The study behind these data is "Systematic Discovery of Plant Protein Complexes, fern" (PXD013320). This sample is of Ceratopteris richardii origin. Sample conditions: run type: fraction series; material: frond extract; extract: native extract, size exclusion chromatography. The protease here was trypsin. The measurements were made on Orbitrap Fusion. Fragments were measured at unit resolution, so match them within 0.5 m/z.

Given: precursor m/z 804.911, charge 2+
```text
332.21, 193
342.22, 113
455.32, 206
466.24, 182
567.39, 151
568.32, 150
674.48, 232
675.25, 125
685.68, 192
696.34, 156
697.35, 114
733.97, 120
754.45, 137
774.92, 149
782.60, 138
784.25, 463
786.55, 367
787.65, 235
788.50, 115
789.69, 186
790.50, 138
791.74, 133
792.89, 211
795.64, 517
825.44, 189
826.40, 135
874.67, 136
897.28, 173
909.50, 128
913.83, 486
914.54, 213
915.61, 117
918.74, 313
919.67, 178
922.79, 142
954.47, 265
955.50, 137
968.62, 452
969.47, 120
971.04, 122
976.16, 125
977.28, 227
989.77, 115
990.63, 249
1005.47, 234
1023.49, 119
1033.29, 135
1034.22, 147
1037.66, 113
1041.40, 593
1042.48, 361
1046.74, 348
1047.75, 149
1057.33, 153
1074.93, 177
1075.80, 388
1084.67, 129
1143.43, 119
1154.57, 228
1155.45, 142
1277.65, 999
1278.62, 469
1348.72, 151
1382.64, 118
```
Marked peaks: b(3) 342.22, b(4) 455.32, y(4) 466.24, y(5) 567.39, y(6) 696.34, b(7) 784.25, p-H2O(2+) 795.64, y(7) 825.44, y(8) 954.47, y(8) iso1 955.50, y(9)-H2O 1023.49, y(9) 1041.40, b(10) 1143.43, y(10) 1154.57, y(10) iso1 1155.45, y(12) 1382.64
Best match: IIDILSEEETSFGR
Confidence in the match: almost certain
Lower-ranked matches: nothing close
Modifications: none
Chemical formula: C70H113N17O26
Explained intensity: 26%
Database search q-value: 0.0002
Taxon: Ceratopteris richardii
Neutral mass: 1607.807 Da
Order taken from the database: S11-R14